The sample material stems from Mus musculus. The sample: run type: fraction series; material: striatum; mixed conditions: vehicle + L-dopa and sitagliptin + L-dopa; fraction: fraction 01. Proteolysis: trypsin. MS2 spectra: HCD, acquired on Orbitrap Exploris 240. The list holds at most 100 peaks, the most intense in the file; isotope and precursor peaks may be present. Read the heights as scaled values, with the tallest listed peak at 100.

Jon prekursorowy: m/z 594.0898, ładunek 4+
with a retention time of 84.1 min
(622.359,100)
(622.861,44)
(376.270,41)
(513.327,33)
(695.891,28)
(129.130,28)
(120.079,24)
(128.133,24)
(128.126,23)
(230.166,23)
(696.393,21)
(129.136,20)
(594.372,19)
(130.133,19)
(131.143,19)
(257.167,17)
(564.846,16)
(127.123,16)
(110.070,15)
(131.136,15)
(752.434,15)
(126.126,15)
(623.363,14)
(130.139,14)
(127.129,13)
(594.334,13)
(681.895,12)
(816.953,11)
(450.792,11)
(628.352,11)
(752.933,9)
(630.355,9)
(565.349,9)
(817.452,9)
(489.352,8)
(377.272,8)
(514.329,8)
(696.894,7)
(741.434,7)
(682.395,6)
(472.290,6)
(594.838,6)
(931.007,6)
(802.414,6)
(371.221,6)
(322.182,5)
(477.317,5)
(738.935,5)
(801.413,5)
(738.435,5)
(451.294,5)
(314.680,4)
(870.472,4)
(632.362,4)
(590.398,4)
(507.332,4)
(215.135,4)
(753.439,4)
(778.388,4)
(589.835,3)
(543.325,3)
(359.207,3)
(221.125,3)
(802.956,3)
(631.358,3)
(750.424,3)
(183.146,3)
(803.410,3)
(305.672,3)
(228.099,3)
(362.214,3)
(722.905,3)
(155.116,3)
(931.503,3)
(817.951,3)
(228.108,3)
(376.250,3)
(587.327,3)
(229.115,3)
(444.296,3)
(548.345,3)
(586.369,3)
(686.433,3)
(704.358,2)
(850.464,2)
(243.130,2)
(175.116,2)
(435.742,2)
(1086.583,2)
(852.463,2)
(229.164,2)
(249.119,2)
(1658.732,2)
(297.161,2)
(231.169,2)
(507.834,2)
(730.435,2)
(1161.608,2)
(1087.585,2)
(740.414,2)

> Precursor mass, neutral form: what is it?
M = (m/z − 1.00728) × 4 = 2372.330 Da.

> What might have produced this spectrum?
[+229.1629]-EIAK[+229.1629]LDDFLELN[+0.9840]HK[+229.1629]
Assignment confidence: 99%
Alternatives: none found

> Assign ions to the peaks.
110.070 -> immonium H | 120.079 -> immonium F | 126.126 -> tag reporter | 127.123 -> tag reporter | 127.129 -> tag reporter | 128.126 -> tag reporter | 128.133 -> tag reporter | 129.130 -> tag reporter | 129.136 -> tag reporter | 130.133 -> tag reporter | 130.139 -> tag reporter | 131.136 -> tag reporter | 131.143 -> tag reporter | 215.135 -> int(LE-CO) | 229.115 -> int(LD) | 230.166 -> cleaved tag | 231.169 -> cleaved tag M+1 | 243.130 -> int(LE) | 257.167 -> y2^2 | 314.680 -> y3^2 | 359.207 -> b1 | 371.221 -> y4^2 | 376.270 -> y1 | 377.272 -> y1 M+1 | 435.742 -> y5^2 | 444.296 -> a2 | 450.792 -> b4^2 | 451.294 -> b4^2 M+1 | 472.290 -> b2 | 507.332 -> b5^2 | 507.834 -> b5^2 M+1 | 513.327 -> y2 | 514.329 -> y2 M+1 | 543.325 -> b3 | 564.846 -> b6^2 | 565.349 -> b6^2 M+1 | 586.369 -> int(K[+229.1629]LD) | 589.835 -> p-NH3^4 | 622.359 -> b7^2 | 622.861 -> b7^2 M+1 | 623.363 -> b7^2 M+2 | 628.352 -> y3 | 695.891 -> b8^2 | 696.393 -> b8^2 M+1 | 696.894 -> b8^2 M+2 | 741.434 -> y4 | 752.434 -> b9^2 | 752.933 -> b9^2 M+1 | 753.439 -> b9^2 M+2 | 816.953 -> b10^2 | 817.452 -> b10^2 M+1 | 817.951 -> b10^2 M+2 | 852.463 -> y5-H2O | 870.472 -> y5 | 931.007 -> b12^2 | 931.503 -> b12^2 M+1

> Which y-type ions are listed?
y1, y2, y3, y4 and y5.

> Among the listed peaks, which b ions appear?
b1, b2, b3, b4, b5, b6, b7, b8, b9, b10 and b12.

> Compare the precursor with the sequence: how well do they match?
Calculated m/z: 594.0963; error: -10.9 ppm.

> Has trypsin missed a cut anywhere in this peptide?
No cut occurred after K4, so the count is 1.